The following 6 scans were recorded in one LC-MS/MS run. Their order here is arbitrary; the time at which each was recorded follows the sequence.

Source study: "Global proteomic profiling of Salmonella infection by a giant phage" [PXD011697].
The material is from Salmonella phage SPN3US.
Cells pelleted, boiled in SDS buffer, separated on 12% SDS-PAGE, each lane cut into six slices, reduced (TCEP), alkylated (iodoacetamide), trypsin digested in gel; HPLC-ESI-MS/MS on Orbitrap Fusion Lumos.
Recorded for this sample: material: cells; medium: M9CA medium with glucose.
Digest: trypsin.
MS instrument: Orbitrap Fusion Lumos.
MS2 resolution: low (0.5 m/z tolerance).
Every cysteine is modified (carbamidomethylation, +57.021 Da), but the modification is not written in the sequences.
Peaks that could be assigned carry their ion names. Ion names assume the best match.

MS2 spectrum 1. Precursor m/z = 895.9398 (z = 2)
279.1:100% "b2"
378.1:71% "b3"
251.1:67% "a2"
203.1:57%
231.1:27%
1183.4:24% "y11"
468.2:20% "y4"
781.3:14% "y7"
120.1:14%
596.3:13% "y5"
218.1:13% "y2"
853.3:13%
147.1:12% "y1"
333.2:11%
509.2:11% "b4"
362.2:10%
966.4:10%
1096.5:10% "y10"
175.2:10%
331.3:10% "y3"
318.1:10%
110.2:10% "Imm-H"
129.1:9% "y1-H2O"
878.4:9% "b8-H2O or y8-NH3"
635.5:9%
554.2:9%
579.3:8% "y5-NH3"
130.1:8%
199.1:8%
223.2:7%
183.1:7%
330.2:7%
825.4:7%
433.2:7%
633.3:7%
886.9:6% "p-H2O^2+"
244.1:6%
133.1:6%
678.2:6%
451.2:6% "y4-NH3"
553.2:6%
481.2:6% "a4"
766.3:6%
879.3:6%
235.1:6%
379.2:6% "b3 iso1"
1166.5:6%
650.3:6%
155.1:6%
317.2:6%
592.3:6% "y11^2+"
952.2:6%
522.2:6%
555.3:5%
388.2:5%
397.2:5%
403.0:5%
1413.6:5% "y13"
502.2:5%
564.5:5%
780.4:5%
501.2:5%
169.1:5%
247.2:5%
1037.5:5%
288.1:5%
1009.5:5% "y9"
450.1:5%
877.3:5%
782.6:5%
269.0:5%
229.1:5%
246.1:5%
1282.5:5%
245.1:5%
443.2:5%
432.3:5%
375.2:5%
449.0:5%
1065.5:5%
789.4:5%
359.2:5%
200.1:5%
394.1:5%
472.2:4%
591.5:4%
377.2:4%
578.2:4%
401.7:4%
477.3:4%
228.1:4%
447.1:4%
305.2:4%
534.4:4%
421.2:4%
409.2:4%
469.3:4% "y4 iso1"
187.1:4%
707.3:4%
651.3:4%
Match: FMVMVSSNNGQQHIAK
Confidence: near certain
Retention time: 45.2 min

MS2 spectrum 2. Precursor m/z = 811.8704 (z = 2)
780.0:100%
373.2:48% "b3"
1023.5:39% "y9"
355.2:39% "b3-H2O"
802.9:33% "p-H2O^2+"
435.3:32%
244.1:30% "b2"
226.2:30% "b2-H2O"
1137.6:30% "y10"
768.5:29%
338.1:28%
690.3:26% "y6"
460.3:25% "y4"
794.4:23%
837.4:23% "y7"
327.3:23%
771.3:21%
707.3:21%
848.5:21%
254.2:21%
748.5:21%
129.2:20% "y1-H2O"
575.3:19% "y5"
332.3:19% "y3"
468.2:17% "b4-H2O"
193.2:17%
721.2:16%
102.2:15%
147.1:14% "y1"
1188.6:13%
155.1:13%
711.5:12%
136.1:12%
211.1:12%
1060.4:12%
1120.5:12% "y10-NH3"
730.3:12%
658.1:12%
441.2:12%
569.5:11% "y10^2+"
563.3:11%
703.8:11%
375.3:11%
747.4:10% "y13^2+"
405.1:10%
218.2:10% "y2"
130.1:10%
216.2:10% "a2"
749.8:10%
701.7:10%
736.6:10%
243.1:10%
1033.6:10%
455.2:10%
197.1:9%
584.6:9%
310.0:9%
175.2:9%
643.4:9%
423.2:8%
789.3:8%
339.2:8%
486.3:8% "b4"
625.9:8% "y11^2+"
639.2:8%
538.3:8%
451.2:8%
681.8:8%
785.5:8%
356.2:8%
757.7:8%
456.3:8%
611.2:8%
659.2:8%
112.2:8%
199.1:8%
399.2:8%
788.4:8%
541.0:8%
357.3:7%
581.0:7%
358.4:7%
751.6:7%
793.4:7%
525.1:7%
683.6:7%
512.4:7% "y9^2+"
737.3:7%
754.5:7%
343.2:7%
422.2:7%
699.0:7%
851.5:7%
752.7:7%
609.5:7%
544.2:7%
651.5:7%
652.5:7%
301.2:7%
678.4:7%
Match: ENELNGEFDDKNAK
Confidence: near certain
Retention time: 45.5 min

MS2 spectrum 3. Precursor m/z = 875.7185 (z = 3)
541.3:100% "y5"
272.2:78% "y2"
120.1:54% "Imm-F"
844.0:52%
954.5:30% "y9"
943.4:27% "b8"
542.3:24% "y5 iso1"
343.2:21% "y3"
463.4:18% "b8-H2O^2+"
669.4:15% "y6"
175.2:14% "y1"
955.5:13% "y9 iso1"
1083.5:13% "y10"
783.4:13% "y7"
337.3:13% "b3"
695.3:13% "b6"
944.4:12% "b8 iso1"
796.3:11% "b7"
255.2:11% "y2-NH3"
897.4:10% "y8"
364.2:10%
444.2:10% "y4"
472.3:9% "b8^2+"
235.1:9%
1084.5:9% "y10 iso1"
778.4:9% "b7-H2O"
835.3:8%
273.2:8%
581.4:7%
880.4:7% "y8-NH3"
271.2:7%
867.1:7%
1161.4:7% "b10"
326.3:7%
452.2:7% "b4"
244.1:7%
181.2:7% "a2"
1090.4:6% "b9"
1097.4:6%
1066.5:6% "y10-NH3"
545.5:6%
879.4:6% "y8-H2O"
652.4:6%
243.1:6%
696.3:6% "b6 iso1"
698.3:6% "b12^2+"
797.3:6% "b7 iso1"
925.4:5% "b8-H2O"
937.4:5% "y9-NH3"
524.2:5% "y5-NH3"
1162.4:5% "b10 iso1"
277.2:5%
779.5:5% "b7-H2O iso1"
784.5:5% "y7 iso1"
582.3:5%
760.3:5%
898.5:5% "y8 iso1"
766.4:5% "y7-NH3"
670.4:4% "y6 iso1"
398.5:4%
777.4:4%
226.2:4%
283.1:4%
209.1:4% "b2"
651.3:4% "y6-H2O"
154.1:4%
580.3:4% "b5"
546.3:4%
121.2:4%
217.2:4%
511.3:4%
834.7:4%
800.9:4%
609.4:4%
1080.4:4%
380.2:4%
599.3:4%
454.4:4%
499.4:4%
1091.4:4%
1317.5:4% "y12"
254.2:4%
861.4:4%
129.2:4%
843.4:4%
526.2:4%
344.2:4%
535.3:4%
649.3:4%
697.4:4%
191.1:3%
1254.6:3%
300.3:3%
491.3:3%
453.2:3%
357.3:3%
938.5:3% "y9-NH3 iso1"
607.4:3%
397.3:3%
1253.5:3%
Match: [-17.0265]-QPQDKDTM[+15.9949]FAFSM[+15.9949]EGNNQPTAPR
Confidence: near certain
Retention time: 57.7 min

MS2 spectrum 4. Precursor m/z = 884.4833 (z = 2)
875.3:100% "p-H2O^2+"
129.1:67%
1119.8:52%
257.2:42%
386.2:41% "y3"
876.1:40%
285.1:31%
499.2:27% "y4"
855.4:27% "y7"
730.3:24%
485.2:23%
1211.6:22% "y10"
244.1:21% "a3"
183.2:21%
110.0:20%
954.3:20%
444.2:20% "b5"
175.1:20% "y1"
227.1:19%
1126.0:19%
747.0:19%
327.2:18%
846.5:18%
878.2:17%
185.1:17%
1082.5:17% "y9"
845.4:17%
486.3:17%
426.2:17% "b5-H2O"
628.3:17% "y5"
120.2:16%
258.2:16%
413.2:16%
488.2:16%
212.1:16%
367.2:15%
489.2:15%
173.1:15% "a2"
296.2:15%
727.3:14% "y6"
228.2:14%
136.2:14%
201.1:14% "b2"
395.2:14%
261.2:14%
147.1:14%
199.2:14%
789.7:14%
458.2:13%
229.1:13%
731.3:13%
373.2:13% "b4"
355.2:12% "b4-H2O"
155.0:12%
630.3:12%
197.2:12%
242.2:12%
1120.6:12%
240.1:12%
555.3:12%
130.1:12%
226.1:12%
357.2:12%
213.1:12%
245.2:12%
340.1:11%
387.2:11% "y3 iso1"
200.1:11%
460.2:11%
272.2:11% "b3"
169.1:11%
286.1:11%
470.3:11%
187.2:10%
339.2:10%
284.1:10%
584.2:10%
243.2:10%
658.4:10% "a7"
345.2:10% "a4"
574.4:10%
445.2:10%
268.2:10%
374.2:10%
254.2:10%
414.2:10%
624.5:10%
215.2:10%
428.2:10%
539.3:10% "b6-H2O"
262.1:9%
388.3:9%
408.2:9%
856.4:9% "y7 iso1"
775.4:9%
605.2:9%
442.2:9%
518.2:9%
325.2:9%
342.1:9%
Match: VTATAIEQVQVELPNR
Confidence: near certain
Retention time: 91.8 min

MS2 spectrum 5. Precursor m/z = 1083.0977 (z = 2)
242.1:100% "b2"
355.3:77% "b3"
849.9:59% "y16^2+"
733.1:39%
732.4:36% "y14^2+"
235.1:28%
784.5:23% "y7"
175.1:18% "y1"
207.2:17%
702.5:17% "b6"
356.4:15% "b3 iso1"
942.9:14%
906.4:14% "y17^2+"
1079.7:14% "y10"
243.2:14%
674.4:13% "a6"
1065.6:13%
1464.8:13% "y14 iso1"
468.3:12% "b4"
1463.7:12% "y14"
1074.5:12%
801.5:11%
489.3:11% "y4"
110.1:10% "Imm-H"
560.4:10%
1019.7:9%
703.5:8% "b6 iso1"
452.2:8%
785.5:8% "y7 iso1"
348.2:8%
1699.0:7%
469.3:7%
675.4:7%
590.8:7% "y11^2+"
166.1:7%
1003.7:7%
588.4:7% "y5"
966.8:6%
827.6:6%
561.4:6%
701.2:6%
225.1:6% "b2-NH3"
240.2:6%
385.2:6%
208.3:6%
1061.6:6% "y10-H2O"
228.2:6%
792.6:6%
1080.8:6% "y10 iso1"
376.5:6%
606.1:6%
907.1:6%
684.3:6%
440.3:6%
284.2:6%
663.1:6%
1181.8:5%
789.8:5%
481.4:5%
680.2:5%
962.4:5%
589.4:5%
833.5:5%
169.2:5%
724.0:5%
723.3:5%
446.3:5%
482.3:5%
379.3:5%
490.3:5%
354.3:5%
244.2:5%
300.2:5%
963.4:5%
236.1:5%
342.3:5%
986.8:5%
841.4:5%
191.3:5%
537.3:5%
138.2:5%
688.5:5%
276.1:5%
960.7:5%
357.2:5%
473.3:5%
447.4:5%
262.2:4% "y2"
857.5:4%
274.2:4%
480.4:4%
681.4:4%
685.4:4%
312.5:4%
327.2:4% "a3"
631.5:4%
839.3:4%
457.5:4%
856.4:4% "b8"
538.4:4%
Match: IQILPHPGETHGTPVVLNSR
Confidence: near certain
Retention time: 66.7 min

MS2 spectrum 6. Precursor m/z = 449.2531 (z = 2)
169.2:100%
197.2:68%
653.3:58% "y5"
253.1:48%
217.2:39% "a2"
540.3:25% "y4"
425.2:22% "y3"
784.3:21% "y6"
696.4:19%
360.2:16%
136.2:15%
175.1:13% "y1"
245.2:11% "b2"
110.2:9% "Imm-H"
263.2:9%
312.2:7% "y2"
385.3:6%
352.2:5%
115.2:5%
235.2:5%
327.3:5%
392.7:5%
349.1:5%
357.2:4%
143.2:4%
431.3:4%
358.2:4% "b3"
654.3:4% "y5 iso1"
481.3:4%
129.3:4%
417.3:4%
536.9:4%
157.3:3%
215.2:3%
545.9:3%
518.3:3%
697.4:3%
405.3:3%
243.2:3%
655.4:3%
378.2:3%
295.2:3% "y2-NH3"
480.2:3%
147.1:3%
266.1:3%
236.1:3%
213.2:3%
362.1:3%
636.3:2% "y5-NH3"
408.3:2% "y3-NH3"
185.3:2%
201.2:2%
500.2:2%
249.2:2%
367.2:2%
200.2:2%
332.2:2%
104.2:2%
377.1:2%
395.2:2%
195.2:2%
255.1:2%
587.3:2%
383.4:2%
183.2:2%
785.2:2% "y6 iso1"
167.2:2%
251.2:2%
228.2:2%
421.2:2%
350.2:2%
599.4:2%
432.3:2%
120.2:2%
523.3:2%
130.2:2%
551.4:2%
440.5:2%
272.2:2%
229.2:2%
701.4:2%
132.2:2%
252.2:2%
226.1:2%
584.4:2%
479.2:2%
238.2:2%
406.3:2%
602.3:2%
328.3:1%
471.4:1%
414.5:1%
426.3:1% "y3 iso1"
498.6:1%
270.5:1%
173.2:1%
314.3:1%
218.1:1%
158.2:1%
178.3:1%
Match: LMLDIHR
Confidence: near certain
Retention time: 47.6 min